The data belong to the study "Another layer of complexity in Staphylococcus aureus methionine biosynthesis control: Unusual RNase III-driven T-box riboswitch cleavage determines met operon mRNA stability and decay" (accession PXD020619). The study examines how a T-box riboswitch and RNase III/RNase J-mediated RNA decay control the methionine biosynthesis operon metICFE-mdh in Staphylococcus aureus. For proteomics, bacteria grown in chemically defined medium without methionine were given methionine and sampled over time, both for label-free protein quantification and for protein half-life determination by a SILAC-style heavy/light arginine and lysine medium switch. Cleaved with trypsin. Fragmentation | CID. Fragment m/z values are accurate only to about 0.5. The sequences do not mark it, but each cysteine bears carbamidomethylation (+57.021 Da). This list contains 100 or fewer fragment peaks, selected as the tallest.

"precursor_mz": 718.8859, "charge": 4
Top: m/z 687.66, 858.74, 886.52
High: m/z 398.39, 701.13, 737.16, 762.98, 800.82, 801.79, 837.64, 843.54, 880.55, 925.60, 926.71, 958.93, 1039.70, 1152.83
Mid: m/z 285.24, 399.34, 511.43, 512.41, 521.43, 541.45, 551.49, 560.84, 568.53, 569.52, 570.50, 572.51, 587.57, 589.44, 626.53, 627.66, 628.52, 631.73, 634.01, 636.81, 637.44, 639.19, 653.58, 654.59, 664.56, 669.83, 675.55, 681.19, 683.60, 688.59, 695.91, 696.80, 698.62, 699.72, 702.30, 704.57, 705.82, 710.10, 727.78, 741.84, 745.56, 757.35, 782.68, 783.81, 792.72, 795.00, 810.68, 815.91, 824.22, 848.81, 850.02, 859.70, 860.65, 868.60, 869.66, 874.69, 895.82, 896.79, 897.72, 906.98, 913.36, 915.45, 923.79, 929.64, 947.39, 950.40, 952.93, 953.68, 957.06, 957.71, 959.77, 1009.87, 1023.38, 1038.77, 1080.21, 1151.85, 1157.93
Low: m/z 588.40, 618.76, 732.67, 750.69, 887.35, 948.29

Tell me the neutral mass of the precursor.
Result 2871.514 Da; calc: (m/z − 1.00728) × 4.

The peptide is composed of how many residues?
26 amino acid residues.

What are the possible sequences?
1) SEEQIKLESLNEVTEAIAANKDSILK (confident)

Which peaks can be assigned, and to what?
636.81 (y12++ or b11++) | 687.66 (y13++) | 701.13 (b12++) | 737.16 (y14++) | 762.98 (y21+++) | 800.82 (b14++ or y22+++) | 801.79 (y15++) | 858.74 (y16++) | 886.52 (y24+++) | 958.93 (y18++)

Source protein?
Uncharacterized protein (NWMN_2209, A0A0H3KEM7), residues 15 to 40.

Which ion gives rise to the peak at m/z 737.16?
The ion y14++ gives the peak at m/z 737.16; it corresponds to the last 14 residues (VTEAIAANKDSILK), charge 2+.

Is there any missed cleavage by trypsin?
The sequence shows 2: after K6 and K21.